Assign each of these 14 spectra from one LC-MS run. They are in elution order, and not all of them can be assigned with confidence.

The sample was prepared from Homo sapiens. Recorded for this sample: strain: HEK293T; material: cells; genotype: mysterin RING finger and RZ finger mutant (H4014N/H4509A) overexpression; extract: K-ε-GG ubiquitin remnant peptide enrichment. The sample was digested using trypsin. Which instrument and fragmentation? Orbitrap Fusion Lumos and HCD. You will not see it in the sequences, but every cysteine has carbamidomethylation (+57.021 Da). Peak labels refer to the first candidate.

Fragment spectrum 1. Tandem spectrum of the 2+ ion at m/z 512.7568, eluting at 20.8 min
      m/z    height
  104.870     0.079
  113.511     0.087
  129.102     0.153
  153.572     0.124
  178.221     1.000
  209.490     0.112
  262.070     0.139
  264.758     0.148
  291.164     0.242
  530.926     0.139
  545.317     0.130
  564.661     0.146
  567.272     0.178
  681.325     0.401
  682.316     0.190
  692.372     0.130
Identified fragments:
y3	291.16
y5	567.27
y6	681.33
y1-H2O	129.10
Leading candidate: TK[GG]NFESGK 0.90
Molecular formula: C43H69N13O16 | Backbone bonds with an ion: 3 of 7 | Order not fixed by the main ion series: T1-K2, F4-E5, S6-K8

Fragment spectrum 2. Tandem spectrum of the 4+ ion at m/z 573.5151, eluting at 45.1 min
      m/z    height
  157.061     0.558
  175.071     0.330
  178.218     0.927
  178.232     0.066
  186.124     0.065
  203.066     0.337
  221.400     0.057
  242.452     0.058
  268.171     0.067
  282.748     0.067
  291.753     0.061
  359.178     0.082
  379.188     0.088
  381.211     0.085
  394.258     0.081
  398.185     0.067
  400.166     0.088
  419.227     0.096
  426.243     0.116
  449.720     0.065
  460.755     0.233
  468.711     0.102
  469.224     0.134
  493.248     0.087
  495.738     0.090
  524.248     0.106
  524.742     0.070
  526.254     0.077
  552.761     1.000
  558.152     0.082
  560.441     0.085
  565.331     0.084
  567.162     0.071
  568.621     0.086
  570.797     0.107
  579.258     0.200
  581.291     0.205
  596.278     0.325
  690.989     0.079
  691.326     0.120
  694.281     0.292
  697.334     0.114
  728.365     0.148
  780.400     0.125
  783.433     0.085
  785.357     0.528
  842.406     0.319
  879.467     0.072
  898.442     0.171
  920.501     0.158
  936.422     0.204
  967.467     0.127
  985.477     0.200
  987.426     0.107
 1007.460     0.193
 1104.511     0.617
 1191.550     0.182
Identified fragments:
y4	419.23
y5	579.26
y6	694.28
y7	936.42
y7++	468.71
y8	1007.46
y9	1104.51
y9++	552.76
y10	1191.55
y10++	596.28
b2	203.07
b10	987.43
a2	175.07
internal-PYH	398.19
internal-PYHA	469.22
Leading candidate: SDPYHATSGALSPAK[GG]DCGSQK 0.90
Molecular formula: C94H147N29O36S | Backbone bonds with an ion: 9 of 20 | Order not fixed by the main ion series: S1-D2, P3-A10, G18-K21

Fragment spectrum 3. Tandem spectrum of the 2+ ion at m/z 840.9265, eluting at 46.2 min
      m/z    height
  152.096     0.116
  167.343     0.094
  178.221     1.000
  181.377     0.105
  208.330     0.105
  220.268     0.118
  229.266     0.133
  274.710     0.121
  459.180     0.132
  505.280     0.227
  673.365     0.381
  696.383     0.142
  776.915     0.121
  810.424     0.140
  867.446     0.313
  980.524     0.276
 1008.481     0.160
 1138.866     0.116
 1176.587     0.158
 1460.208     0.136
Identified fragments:
y4	505.28
y6	673.37
y7	810.42
y8	867.45
y9	980.52
b5	459.18
b9	1008.48
b11	1176.59
Leading candidate: [Acetyl]-SSGNAK[GG]IGHPAPNFK 0.90
Molecular formula: C73H113N23O23 | Backbone bonds with an ion: 6 of 14 | Order not fixed by the main ion series: S1-A5, P10-A11, P12-K15

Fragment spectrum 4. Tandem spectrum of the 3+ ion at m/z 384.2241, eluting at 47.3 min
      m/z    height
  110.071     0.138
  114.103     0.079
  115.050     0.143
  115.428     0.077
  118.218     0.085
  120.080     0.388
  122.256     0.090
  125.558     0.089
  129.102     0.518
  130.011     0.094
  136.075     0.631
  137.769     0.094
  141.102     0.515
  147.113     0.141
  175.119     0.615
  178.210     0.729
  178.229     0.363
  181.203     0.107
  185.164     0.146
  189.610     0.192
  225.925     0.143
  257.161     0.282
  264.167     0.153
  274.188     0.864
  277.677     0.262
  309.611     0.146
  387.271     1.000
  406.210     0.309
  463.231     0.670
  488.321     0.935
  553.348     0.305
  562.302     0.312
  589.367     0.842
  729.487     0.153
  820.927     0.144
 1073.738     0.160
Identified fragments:
y1	175.12
y2	274.19
y3	387.27
y4	488.32
y5	589.37
b2	406.21
b3	463.23
b4	562.30
y2-NH3	257.16
imm. Y	136.08
Leading candidate: K[GG]YGVTTIVR 0.50; K[GG]YGVTTLVR 0.50
Mass alone cannot separate the I and L versions.

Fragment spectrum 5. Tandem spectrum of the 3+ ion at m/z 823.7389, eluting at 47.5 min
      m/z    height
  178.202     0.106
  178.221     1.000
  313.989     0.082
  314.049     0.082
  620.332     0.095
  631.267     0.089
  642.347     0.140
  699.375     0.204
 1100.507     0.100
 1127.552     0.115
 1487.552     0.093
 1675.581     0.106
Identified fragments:
y6	642.35
y7	699.38
y11	1127.55
b9	1100.51
Leading candidate: VLQHYQESDK[GG]GEELGPGNVQK 0.60; other 0.40

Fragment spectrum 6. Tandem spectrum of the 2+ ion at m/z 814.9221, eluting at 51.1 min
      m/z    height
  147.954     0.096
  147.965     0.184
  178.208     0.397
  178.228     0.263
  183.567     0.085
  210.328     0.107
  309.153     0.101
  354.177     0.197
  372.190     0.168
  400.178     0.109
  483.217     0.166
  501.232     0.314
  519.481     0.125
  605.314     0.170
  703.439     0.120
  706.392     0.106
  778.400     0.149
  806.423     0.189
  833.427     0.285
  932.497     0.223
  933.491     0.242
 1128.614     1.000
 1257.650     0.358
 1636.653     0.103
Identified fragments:
y5	605.31
y7	833.43
y8	932.50
y10	1128.61
y11	1257.65
b2	372.19
b3	501.23
b2-H2O	354.18
b3-H2O	483.22
b6-H2O	778.40
prec-NH3++	806.42
Leading candidate: EK[GG]EPVVVETVEEK 0.90
Molecular formula: C70H117N17O27 | Backbone bonds with an ion: 5 of 12 | Order not fixed by the main ion series: E1-K2, P4-V5, V7-E8, T9-K13

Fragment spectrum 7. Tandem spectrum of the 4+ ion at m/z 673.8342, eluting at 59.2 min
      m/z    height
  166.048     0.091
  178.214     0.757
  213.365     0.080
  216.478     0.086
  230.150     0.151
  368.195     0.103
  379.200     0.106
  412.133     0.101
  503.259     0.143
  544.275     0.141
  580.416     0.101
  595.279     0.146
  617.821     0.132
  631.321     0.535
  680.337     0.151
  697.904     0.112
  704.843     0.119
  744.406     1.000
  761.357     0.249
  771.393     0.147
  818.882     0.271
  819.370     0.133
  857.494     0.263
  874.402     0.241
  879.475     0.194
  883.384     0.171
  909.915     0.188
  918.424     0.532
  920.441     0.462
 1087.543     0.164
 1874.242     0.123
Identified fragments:
y3	379.20
y5	595.28
y8	920.44
y13++	761.36
y14++	818.88
y16++	918.42
b3	503.26
b4	631.32
b5	744.41
b6	857.49
y15-NH3++	874.40
y16-NH3++	909.92
internal-TK	230.15
Leading candidate: K[GG]PYQLIAQDNETEKPIDSETKM 0.90
Molecular formula: C115H186N30O42S | Backbone bonds with an ion: 9 of 21 | Order not fixed by the main ion series: K1-Y3, A7-Q8, N10-K14, P15-D17, S18-E19, T20-M22

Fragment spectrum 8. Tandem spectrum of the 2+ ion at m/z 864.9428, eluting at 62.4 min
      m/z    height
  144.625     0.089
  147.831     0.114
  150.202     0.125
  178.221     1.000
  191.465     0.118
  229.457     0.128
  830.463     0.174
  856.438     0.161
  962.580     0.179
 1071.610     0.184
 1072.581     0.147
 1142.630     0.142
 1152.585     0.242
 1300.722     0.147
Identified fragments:
y6	830.46
y9	1071.61
y10	1142.63
y12	1300.72
prec-NH3++	856.44
Leading candidate: EGGGGAGTAAAVLGGWK[GG]R 0.60; other 0.40

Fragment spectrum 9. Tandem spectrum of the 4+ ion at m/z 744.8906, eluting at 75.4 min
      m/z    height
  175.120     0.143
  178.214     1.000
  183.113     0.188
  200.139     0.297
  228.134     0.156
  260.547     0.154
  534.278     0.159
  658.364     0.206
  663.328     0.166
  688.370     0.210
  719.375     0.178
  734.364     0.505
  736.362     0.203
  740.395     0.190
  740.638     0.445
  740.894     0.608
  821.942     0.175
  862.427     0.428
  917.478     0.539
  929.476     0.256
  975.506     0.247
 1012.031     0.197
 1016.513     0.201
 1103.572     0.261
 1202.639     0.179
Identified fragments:
y1	175.12
y5	663.33
y6	734.36
y7	862.43
y8	975.51
y9	1103.57
y10	1202.64
y11++	658.36
y14++	821.94
b2	228.13
b7-NH3	929.48
a2	200.14
prec-H2O++++	740.40
prec-NH3++++	740.64
prec-NH3++++ iso1	740.89
Leading candidate: QVYVDK[GG]VEKMQQALVQLQAACEKR 0.50; QVYVDKVEK[GG]MQQALVQLQAACEKR 0.40
Localization is not certain.

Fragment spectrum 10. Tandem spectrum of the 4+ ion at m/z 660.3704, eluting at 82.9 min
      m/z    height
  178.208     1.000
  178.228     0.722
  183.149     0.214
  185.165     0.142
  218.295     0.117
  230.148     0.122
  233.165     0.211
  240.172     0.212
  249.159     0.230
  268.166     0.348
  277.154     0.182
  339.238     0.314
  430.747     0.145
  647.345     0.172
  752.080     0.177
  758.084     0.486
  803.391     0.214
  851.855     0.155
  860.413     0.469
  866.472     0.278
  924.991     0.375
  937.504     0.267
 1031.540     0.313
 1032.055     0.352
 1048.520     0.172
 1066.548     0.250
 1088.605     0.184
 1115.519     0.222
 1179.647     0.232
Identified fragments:
y7	866.47
y8	937.50
y9	1066.55
y10	1179.65
y15++	924.99
y17++	1031.54
y19+++	758.08
b3	268.17
a3	240.17
Leading candidate: GPIVPLNVADQK[GG]LLEASTQFQKK 0.90
Molecular formula: C118H196N32O36 | Backbone bonds with an ion: 8 of 22 | Order not fixed by the main ion series: G1-I3, P5-L6, N7-V8, A9-L13, S17-K23

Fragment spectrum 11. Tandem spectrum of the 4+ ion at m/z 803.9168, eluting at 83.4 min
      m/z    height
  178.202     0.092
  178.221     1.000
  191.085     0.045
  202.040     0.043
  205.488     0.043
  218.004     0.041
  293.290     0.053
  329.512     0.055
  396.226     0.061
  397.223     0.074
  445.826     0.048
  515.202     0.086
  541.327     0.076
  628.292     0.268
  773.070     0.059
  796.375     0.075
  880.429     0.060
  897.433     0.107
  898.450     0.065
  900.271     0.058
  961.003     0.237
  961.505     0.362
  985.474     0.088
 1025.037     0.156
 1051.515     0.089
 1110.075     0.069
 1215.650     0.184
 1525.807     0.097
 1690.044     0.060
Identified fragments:
y15++	961.00
y17++	1025.04
y19++	1110.08
b4	515.20
b5	628.29
b7	796.38
b8	897.43
b10	1051.52
internal-PGIGA	396.23
y15++ iso1	961.51
Leading candidate: [Acetyl]-MFHGIPATPGIGAPGNK[GG]PELYEEVKLYK 0.45; [Acetyl]-MFHGIPATPGIGAPGNKPELYEEVK[GG]LYK 0.40; other 0.15
Localization is not certain.

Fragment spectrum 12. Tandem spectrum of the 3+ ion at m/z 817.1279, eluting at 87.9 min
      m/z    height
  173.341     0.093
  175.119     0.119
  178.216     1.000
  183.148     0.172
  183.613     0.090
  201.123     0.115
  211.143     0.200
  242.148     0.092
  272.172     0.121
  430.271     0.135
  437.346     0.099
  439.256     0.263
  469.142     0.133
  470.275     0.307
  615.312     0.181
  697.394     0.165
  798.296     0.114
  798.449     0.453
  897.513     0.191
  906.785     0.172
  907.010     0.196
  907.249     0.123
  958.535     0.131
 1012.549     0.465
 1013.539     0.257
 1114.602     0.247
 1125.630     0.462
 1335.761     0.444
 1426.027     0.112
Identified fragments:
y1	175.12
y2	272.17
y4	470.28
y6	697.39
y7	798.45
y8	897.51
y9	1012.55
y10	1125.63
y12	1335.76
b2	201.12
b10	1114.60
internal-PL-CO	183.15
internal-PL	211.14
internal-PLID	439.26
Leading candidate: ISSLVK[GG]DASVPLIDVTNLPTPR 0.90
Molecular formula: C108H185N29O35 | Backbone bonds with an ion: 10 of 21 | Order not fixed by the main ion series: I1-S2, S3-V10, P11-L12, N17-L18, P19-T20

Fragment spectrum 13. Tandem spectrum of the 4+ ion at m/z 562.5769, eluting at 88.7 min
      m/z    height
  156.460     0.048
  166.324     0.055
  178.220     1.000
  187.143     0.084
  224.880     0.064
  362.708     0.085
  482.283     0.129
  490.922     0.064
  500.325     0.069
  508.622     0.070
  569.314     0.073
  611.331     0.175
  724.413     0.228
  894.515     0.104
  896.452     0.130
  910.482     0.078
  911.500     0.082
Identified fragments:
y4	482.28
y5	611.33
y6	724.41
y6++	362.71
y8	894.52
b13+++	508.62
Leading candidate: KALSVLK[GG]EQLEAVLEGHLR 0.30; K[GG]ALSVLKEQLEAVLEGHLR 0.25; other 0.45
Localization is not certain.

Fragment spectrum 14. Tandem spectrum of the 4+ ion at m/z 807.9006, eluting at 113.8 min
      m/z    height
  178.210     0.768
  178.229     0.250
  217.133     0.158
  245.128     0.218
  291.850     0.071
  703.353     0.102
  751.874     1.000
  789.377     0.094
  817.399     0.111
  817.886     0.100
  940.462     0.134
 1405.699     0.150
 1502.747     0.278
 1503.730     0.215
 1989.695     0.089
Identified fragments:
b12	1405.70
b12++	703.35
b13	1502.75
b13++	751.87
Leading candidate: DLTKM[Oxidation]GM[Oxidation]IQLQNPSHPTGLLCK[GG]ANQMR 0.50; SVVQQYLDVVGYPFMPPYWGLGFHLCR 0.20; other 0.30
The fragments do not clearly separate these candidates.